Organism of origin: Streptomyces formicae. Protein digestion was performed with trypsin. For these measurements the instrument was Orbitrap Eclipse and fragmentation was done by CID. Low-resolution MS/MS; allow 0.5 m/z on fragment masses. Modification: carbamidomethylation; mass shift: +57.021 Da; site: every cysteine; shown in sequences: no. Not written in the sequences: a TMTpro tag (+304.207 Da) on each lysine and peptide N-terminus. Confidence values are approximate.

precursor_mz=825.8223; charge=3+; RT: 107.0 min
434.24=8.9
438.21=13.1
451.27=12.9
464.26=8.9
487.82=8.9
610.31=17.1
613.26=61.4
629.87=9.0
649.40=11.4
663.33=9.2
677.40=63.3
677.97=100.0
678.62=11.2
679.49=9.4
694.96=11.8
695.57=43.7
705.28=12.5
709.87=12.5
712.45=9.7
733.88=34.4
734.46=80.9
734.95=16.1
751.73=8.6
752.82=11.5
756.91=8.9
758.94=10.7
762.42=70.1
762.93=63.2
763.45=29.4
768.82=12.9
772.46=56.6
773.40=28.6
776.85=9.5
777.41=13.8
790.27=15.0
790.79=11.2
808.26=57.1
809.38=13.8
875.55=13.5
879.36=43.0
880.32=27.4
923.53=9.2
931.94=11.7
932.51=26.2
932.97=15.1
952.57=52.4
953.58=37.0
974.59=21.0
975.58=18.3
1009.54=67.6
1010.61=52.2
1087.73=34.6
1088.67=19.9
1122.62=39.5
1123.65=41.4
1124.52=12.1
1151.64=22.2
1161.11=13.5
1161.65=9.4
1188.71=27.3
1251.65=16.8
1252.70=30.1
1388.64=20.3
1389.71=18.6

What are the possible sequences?
1) GTSVLLVLHELGPLEPLIDR - 99%

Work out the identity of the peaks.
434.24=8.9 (?)
438.21=13.1 (?)
451.27=12.9 (?)
464.26=8.9 (?)
487.82=8.9 (?)
610.31=17.1 (?)
613.26=61.4 (y5+)
629.87=9.0 (?)
649.40=11.4 (b4+)
663.33=9.2 (?)
677.40=63.3 (b10++)
677.97=100.0 (?)
678.62=11.2 (?)
679.49=9.4 (?)
694.96=11.8 (y12++)
695.57=43.7 (?)
705.28=12.5 (?)
709.87=12.5 (?)
712.45=9.7 (?)
733.88=34.4 (b11++)
734.46=80.9 (?)
734.95=16.1 (?)
751.73=8.6 (y13++)
752.82=11.5 (?)
756.91=8.9 (?)
758.94=10.7 (?)
762.42=70.1 (?)
762.93=63.2 (b12++)
763.45=29.4 (?)
768.82=12.9 (?)
772.46=56.6 (?)
773.40=28.6 (?)
776.85=9.5 (?)
777.41=13.8 (?)
790.27=15.0 (?)
790.79=11.2 (?)
808.26=57.1 (?)
809.38=13.8 (?)
875.55=13.5 (b6+)
879.36=43.0 (?)
880.32=27.4 (?)
923.53=9.2 (?)
931.94=11.7 (?)
932.51=26.2 (b15++)
932.97=15.1 (?)
952.57=52.4 (y8+)
953.58=37.0 (y8+ 13C)
974.59=21.0 (b7+)
975.58=18.3 (?)
1009.54=67.6 (y9+)
1010.61=52.2 (y9+ 13C)
1087.73=34.6 (b8+)
1088.67=19.9 (b8+ 13C)
1122.62=39.5 (y10+)
1123.65=41.4 (?)
1124.52=12.1 (?)
1151.64=22.2 (b19++)
1161.11=13.5 (?)
1161.65=9.4 (?)
1188.71=27.3 (?)
1251.65=16.8 (y11+)
1252.70=30.1 (?)
1388.64=20.3 (y12+)
1389.71=18.6 (y12+ 13C)

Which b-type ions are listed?
b4, b6, b7, b8, b10, b11, b12, b15 and b19.

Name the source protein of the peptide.
Zinc ABC transporter, ATP-binding protein ZnuC (KY5_2611, A0A291Q7F4), residues 195 to 214.

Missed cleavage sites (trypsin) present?
Missed cleavages: none.

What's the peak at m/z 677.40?
m/z 677.40 is due to b10++, that is, the first 10 residues (GTSVLLVLHE), charge 2+.